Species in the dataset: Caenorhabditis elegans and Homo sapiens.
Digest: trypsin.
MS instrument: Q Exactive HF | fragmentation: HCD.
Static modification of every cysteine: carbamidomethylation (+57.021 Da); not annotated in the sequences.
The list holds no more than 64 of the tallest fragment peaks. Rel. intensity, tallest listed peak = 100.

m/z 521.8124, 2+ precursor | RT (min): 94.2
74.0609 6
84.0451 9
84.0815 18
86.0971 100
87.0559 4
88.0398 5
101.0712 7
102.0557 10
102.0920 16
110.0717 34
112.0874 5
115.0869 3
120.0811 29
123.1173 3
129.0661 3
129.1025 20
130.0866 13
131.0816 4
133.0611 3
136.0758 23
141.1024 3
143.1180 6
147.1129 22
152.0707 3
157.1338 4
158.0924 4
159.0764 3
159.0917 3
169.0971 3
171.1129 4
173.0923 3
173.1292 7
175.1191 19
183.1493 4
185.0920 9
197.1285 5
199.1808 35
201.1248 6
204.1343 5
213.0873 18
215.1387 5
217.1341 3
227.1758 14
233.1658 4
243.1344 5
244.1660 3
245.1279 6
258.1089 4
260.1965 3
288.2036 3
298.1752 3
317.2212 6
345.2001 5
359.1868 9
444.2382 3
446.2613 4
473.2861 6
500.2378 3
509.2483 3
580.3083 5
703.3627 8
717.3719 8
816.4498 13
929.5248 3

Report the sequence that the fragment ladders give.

Given a precursor m/z of 521.8124 and a charge of 2+, the neutral mass equals 1041.610 Da.

Start at 19.018 (water plus a proton) and follow the y series from the C-terminus:
y1 147.1129: +128.0951 = K
y2 204.1343: +57.0214 = G
y3 317.2212: +113.0869 = L/I
y4 446.2613: +129.0401 = E
y6 703.3627: +257.1014 = perhaps A + W, or C(+57.02) + P, or E + Q (order unknown)
y7 816.4498: +113.0871 = L/I
y8 929.5248: +113.0750 = L/I
Remainder from the last y ion to MH+: 113.09 = L/I

Partial sequence: LLL<257.1014>ELGK. L stands for leucine or isoleucine, which have the same mass.

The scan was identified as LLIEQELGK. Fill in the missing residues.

257.1014 Da is EQ, whose residues add up to 257.101.
Calculated mass 1041.607 Da; observed 1041.610 Da.

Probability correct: 99%
Ions assigned: 86.0971 -> immonium L/I, 199.1808 -> a2, 147.1129 -> y1, 129.1025 -> y1-H2O, 84.0815 -> immonium K-NH3, 227.1758 -> b2, 130.0866 -> y1-NH3, 816.4498 -> y7, 102.0557 -> immonium E, 84.0451 -> immonium E-H2O, 703.3627 -> y6, 101.0712 -> immonium Q, 317.2212 -> y3, 204.1343 -> y2, 446.2613 -> y4, 500.2378 -> internal IEQE, 929.5248 -> y8